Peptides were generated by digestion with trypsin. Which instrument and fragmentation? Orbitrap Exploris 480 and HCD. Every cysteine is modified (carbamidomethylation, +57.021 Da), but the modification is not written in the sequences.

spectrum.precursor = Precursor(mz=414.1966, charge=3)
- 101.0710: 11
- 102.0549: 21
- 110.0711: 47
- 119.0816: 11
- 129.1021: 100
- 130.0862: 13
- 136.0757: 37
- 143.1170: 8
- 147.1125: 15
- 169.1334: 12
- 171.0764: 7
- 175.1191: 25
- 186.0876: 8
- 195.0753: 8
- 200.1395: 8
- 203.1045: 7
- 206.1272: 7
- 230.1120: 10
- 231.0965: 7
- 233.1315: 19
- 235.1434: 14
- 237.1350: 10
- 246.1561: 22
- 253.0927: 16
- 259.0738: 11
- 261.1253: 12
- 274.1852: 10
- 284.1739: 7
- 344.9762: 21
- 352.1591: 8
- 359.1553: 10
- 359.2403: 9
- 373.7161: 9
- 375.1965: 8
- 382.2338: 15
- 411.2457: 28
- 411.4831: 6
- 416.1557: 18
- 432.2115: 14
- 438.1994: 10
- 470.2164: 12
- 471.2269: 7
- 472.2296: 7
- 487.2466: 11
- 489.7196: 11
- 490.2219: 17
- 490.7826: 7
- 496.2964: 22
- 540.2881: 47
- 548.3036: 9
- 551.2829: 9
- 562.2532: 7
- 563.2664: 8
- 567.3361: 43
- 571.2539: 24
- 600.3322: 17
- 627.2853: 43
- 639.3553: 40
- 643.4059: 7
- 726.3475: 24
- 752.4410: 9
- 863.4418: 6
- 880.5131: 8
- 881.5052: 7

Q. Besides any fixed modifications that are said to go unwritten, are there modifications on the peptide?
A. None to report.

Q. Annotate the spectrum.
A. 102.0549 (imm E); 110.0711 (imm H); 136.0757 (imm Y); 175.1191 (y1+); 235.1434 (a2+); 246.1561 (y2+); 352.1591 (internal DHV); 375.1965 (y3+); 416.1557 (internal YDH); 432.2115 (y7++); 489.7196 (y8++); 490.2219 (y4+); 562.2532 (y9-H2O++); 571.2539 (y9++); 627.2853 (y5+); 726.3475 (y6+)

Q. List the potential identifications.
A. VYDHVHDEAR (confidence 0.99)

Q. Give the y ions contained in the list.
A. y1, y2, y3, y4, y5, y6, y7, y8 and y9.

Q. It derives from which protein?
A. Dihydrodipicolinate synthase (pRL90100, Q1M8Q7, Rhizobium johnstonii), residues 226 to 235; it is shared, with other genes numbering 12.

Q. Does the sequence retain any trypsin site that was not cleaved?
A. Zero.